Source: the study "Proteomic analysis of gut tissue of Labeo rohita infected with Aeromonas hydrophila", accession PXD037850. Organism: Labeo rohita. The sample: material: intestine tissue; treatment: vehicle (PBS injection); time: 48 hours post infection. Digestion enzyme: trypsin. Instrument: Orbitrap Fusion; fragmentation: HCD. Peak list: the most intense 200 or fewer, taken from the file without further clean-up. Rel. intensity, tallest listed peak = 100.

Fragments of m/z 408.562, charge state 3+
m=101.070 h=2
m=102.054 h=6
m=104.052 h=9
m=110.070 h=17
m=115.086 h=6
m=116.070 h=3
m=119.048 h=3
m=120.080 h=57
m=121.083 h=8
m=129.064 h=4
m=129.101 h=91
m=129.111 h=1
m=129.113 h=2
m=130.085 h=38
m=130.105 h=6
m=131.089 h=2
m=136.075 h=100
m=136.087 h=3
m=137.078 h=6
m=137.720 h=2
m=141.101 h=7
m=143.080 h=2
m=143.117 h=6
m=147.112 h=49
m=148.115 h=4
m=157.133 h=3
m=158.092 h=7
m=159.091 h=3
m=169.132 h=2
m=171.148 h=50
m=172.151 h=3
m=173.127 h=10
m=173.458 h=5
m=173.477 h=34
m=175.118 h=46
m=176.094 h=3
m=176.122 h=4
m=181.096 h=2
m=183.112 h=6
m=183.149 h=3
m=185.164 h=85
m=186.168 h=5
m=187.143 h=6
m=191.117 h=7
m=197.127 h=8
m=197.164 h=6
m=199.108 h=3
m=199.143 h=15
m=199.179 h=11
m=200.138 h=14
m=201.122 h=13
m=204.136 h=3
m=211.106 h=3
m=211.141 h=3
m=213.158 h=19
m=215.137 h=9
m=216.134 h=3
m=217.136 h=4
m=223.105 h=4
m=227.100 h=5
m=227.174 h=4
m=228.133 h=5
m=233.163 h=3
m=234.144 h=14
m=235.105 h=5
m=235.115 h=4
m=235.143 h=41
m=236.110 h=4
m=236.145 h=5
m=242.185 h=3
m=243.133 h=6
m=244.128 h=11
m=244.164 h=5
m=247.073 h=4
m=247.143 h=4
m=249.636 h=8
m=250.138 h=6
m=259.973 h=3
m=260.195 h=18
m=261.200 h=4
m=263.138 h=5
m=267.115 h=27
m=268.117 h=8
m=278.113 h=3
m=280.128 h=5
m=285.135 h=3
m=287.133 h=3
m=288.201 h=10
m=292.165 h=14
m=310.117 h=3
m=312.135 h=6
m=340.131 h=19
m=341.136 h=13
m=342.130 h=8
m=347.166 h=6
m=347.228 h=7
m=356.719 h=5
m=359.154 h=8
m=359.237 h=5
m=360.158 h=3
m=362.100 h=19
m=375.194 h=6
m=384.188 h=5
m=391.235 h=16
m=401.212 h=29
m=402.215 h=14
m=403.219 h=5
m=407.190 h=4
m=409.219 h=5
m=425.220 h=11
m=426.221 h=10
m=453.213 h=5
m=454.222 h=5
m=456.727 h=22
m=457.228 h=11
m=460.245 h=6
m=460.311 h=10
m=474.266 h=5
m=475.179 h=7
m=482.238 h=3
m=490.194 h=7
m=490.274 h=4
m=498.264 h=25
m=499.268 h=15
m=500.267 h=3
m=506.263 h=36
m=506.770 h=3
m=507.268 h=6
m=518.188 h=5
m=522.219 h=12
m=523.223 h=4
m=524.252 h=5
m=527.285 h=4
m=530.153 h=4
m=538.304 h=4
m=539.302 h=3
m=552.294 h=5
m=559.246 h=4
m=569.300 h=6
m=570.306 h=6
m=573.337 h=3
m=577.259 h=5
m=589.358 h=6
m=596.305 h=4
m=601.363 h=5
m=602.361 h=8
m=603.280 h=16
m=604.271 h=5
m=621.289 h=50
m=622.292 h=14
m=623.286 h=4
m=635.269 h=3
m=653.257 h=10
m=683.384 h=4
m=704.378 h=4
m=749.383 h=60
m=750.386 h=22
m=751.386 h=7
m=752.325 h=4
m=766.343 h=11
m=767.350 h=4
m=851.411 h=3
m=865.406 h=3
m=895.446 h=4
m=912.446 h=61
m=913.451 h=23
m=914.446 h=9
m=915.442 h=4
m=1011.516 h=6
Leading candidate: IVVYKDDMLK
Confidence: near certain, 99%
Modifications: none | Molecular formula: C56H94N12O16S | Calculated monoisotopic mass: 1222.6631 Da | Bond coverage: 8 of 9 | Protein: Deoxyribonuclease (ROHU_015971, A0A498NLQ4) | Species: Labeo rohita
Ion assignments:
m/z 136.075: imm(Y)
m/z 129.101: y1-H2O+
m/z 185.164: a2+
m/z 912.446: y7+
m/z 749.383: y6+
m/z 621.289: y5+
m/z 147.112: y1+
m/z 130.085: y1-NH3+
m/z 506.263: y4+
m/z 913.451: y7+ isotope
m/z 456.727: y7++
m/z 750.386: y6+ isotope
m/z 213.158: b2+
m/z 362.100: int DDM
m/z 260.195: y2+
m/z 391.235: y3+
m/z 603.280: y5-H2O+
m/z 622.292: y5+ isotope
m/z 522.219: int YKDD
m/z 457.228: y7++ isotope
m/z 104.052: imm(M)
m/z 914.446: y7+ 2nd isotope
m/z 359.154: int KDD
m/z 490.194: int KDDM
m/z 751.386: y6+ 2nd isotope
m/z 1011.516: y8+
m/z 507.268: y4+ isotope
m/z 375.194: y6++
m/z 137.078: imm(Y) isotope
m/z 186.168: a2+ isotope
m/z 407.190: int YKD
m/z 523.223: int YKDD isotope
m/z 915.442: y7+ 3rd isotope
m/z 148.115: y1+ isotope
m/z 261.200: y2+ isotope
m/z 360.158: int DML
m/z 242.185: y2-H2O+
m/z 131.089: y1-NH3+ isotope